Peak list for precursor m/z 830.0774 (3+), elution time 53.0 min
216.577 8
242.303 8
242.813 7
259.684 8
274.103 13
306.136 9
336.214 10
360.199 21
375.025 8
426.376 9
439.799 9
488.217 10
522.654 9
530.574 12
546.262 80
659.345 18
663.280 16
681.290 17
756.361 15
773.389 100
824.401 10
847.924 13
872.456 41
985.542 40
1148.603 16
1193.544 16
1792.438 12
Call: TGDLYMIPSGSAFYLVNIGEGQR
Probability correct: 99%
Close rivals: none close
Mods: none | Molecular formula: C111H170N28O35S | Mass error: -0.0 ppm | Precursor neutral mass: 2487.210 Da
Peak assignments:
ion	m/z
y(7)	773.389
y(5)	546.262
y(8)	872.456
y(9)	985.542
y(3)	360.199
y(6)	659.345
b(6)	681.290
b(12)	1193.544
y(10)	1148.603
b(6)-H2O	663.280
y(7)-NH3	756.361
y(16)++	847.924
b(3)	274.103
p-NH3+++	824.401

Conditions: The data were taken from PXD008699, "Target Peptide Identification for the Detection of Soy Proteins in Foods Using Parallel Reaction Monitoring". Sample source (organism): Glycine max. Experimental condition: material: seed (soy ingredient); extract: Tris-HCl urea DTT PVPP buffer, tryptic digest. The protease here was trypsin. Setup: Q Exactive, HCD.